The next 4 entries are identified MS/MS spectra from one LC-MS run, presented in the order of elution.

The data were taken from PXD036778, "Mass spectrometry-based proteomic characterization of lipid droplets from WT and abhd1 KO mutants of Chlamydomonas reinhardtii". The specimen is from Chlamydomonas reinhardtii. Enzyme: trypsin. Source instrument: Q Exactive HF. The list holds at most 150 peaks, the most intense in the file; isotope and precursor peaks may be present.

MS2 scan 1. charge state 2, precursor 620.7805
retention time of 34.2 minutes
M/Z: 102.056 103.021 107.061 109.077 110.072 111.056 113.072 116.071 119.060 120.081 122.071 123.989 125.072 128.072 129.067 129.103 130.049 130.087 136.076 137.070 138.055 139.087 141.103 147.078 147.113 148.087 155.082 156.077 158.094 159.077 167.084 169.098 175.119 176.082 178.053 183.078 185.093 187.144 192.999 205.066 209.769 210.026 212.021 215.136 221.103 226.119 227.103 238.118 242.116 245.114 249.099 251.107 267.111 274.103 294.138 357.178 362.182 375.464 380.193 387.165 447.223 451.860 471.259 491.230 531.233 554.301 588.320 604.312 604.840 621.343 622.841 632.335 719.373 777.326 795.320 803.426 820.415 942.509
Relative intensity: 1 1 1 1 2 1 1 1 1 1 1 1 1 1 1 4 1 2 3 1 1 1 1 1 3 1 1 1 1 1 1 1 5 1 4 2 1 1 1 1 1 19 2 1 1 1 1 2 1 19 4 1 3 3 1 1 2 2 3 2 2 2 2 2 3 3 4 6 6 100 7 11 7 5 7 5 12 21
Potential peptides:
* TGDM[Oxidation]TSPAW[Dioxidation]VK	0.85
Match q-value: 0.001
Order not fixed by the main ion series: T1-G2, P7-V10
Peak identities: {"820.415": "y7", "632.335": "y5", "719.373": "y6", "129.103": "y1-H2O", "274.103": "b3", "147.113": "y1", "447.223": "y3-NH3", "130.087": "y1-NH3", "159.077": "b2"}

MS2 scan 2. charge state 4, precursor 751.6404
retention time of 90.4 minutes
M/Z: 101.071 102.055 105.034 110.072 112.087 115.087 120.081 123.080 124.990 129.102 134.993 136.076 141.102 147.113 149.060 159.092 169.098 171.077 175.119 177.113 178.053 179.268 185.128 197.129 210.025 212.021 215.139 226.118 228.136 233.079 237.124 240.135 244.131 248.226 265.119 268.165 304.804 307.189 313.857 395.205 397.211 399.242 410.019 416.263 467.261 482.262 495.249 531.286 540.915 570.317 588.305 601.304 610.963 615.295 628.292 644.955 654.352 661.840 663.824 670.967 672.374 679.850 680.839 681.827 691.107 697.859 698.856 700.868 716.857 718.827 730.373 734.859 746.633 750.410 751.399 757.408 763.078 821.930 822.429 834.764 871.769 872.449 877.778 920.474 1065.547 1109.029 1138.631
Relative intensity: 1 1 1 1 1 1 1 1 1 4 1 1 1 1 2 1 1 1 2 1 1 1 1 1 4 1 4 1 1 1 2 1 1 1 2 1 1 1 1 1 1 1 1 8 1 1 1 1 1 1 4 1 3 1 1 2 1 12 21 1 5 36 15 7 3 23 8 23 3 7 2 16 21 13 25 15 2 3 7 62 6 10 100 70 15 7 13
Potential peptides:
* EIKESERPNYLELPQPVRYEDIQR at M+2	0.90
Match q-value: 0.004
Order not fixed by the main ion series: E1-I2, S5-R7, P8-L11, P14-E20, I22-Q23
Peak identities: {"877.778": "y21+++", "920.474": "y22+++", "834.764": "y20+++", "700.868": "y11++", "746.633": "parent-H2O++++", "757.408": "y12++", "1065.547": "y17++", "872.449": "b7", "416.263": "y3", "822.429": "y13++ isotope", "215.139": "a2", "821.930": "y13++", "730.373": "PNYLEL internal", "175.119": "y1", "615.295": "b10-NH3++", "482.262": "b4-H2O", "531.286": "y4", "197.129": "PV internal", "136.076": "immonium Y", "226.118": "PQ internal", "177.113": "b3-H2O++", "112.087": "immonium R-NH3", "102.055": "a1", "101.071": "immonium Q"}

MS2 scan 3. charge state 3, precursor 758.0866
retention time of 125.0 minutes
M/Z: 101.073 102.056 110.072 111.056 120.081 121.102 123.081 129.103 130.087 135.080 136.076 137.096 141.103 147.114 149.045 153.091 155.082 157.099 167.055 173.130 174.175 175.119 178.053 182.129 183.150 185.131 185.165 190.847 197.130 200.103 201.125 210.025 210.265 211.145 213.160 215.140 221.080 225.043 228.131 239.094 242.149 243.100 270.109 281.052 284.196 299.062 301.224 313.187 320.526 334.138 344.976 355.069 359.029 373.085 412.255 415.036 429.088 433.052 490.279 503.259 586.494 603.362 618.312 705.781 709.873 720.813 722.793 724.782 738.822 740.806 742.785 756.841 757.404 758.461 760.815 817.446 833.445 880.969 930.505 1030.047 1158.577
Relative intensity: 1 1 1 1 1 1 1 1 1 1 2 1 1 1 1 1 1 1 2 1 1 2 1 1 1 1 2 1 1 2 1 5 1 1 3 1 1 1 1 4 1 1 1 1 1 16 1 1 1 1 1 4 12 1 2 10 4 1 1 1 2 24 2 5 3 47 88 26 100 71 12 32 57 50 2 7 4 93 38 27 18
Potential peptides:
* VLAQVGAATGSSLERLDLPAFR at M+1	0.90
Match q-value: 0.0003
Order not fixed by the main ion series: V1-L2, G6-D17, P19-F21
Peak identities: {"880.969": "y17++", "930.505": "y18++", "1030.047": "y20++", "603.362": "y5", "213.160": "b2", "185.165": "a2", "200.103": "GAA internal", "175.119": "y1", "412.255": "b4", "490.279": "y4", "120.081": "immonium F", "313.187": "LAQ internal", "284.196": "b3", "102.056": "immonium E", "101.073": "immonium Q"}

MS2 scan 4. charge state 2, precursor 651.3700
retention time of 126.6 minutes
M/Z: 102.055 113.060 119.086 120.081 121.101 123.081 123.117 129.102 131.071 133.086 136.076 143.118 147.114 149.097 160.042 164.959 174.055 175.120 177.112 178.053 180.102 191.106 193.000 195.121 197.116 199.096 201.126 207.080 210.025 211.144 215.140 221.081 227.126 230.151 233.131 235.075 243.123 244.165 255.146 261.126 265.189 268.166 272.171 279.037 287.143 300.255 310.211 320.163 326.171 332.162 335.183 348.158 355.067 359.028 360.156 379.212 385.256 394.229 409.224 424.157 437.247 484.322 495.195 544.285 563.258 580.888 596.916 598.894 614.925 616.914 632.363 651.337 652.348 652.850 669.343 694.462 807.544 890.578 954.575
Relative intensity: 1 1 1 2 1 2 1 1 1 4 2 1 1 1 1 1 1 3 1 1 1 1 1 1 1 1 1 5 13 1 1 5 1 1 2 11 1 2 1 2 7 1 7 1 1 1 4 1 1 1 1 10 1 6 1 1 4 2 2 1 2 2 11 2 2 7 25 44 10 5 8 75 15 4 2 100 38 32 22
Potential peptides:
* M[Dioxidation]AIM[Oxidation]LPLVIPR	0.85
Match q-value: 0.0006
Order not fixed by the main ion series: M1-A2, P6-L7
Peak identities: {"694.462": "y6", "807.544": "y7", "890.578": "y8-CH4SO", "954.575": "y8", "235.075": "b2", "495.195": "b4", "348.158": "b3", "272.171": "y2", "207.080": "a2", "385.256": "y3", "310.211": "PLV internal", "175.120": "y1", "261.126": "IM[Oxidation] internal", "484.322": "y4", "233.131": "IM[Oxidation]-CO internal", "255.146": "y2-NH3", "211.144": "LP internal", "332.162": "AIM[Oxidation] internal", "320.163": "a3"}